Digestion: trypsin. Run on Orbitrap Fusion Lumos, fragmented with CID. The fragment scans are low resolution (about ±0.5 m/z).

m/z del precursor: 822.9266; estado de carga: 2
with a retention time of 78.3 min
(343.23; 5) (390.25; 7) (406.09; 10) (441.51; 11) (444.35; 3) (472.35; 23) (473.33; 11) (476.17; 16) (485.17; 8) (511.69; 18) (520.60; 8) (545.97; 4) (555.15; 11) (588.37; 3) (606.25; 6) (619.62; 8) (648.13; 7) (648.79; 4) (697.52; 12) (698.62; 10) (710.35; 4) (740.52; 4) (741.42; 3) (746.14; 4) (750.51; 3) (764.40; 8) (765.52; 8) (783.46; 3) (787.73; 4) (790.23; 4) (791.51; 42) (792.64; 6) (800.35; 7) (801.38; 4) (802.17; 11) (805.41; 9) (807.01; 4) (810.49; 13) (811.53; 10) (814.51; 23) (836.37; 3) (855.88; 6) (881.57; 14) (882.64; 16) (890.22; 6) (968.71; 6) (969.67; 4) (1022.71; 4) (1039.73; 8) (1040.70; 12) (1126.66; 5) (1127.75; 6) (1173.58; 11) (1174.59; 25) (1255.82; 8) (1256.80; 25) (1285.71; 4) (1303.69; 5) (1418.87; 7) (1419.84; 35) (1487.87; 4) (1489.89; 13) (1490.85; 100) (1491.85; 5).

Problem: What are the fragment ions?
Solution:
- y3 +YAH, 390.25
- y5 +SE, 606.25
- y7 +SA, 764.40
- y11, 1173.58
- b1 +(tmt)-L, 343.23
- b2 +E, 472.35
- b4 +PQ, 697.52
- b5 +I, 810.49
- b6 +A, 881.57
- b7 +S, 968.71
- b8 +A, 1039.73
- b9 +S, 1126.66
- b10 +E, 1255.82
- b11 +Y, 1418.87
- b12 +A, 1489.89
- y5-H2O, 588.37
- y12-NH3, 1285.71
- b8-NH3, 1022.71
- a2, 444.35
- b7 M+1, 969.67

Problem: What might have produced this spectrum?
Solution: {"(tmt)-LEPQIASASEYAH": "99%"}